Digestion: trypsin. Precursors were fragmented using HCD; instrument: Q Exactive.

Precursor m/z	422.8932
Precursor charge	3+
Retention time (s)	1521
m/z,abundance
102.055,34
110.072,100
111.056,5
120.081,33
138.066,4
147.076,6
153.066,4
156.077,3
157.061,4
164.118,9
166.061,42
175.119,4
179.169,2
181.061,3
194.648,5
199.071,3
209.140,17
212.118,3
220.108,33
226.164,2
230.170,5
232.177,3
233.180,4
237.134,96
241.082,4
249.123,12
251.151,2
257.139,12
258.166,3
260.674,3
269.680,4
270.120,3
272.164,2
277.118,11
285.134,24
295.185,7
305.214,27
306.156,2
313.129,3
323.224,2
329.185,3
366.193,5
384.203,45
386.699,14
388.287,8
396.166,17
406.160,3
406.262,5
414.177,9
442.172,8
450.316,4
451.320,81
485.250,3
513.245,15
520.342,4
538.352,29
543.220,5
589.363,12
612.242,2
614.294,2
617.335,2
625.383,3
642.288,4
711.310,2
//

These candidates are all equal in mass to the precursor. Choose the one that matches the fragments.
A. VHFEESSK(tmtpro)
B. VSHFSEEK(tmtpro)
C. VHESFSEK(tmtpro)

Candidate A.

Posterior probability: 0.99
Fragment matches: 451.320: y(1)+ | 226.164: y(1)++ | 538.352: y(2)+ | 269.680: y(2)++ | 625.383: y(3)+ | 237.134: b(2)+ | 384.203: b(3)+ | 513.245: b(4)+ | 642.288: b(5)+ | 520.342: y(2)-H2O+ | 260.674: y(2)-H2O++ | 366.193: b(3)-H2O+ | 711.310: b(6)-H2O+ | 209.140: a(2)+ | 485.250: a(4)+ | 614.294: a(5)+ | 249.123: int FE-CO | 257.139: int HF-CO | 277.118: int FE | 285.134: int HF | 396.166: int HFE-H2O | 406.160: int FEE | 414.177: int HFE | 543.220: int HFEE | 102.055: E immonium | 110.072: H immonium | 120.081: F immonium | 305.214: tag ion